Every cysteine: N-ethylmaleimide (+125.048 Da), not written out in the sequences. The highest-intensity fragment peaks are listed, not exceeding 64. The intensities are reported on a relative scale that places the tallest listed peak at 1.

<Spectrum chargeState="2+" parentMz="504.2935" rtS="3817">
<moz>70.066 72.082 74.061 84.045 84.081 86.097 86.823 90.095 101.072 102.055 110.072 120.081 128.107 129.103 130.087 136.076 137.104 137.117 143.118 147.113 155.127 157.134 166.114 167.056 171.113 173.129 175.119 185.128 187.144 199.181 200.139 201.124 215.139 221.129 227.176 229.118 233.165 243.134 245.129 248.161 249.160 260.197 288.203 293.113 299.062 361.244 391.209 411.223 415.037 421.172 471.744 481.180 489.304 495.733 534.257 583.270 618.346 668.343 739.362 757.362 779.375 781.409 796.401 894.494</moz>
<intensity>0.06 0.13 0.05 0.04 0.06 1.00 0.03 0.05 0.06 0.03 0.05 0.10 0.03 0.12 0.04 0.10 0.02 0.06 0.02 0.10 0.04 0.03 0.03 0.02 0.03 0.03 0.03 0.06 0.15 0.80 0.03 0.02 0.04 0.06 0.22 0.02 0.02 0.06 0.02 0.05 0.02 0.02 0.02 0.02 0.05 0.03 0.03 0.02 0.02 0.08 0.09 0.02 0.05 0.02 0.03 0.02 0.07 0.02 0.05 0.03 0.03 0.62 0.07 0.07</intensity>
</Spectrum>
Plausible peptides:
- LIYEQITK: 99%
Molecular formula: C47H78N10O14
Calculated mass: 1006.5699 Da
Backbone bonds with an ion: 7 of 7
Organism: Drosophila melanogaster
Observed mass: 1006.572 Da
Annotation: 147.113 is y1, 248.161 is y2, 361.244 is y3, 489.304 is y4, 618.346 is y5, 781.409 is y6, 391.209 is y6^2, 894.494 is y7, 227.176 is b2, 129.103 is y1-H2O, 130.087 is y1-NH3, 199.181 is a2, 187.144 is internal IT-CO, 215.139 is internal IT, 293.113 is internal YE, 421.172 is internal YEQ, 534.257 is internal IYEQ, 74.061 is immonium T, 84.045 is immonium E-H2O, 84.081 is immonium K-NH3, 86.097 is immonium L/I, 101.072 is immonium Q, 102.055 is immonium E, 136.076 is immonium Y

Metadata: Origin (species): Drosophila melanogaster. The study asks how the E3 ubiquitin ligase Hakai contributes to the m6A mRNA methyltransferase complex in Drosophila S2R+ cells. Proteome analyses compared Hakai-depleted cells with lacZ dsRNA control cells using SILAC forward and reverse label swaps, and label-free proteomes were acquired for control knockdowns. Conditions of this sample: strain: S2R+; material: cells; silac mix: Hakai knockdown (heavy) vs lacZ control knockdown (light), forward. Protein digestion was performed with trypsin. Tandem mass spectra were obtained on Q Exactive Plus by means of HCD fragmentation.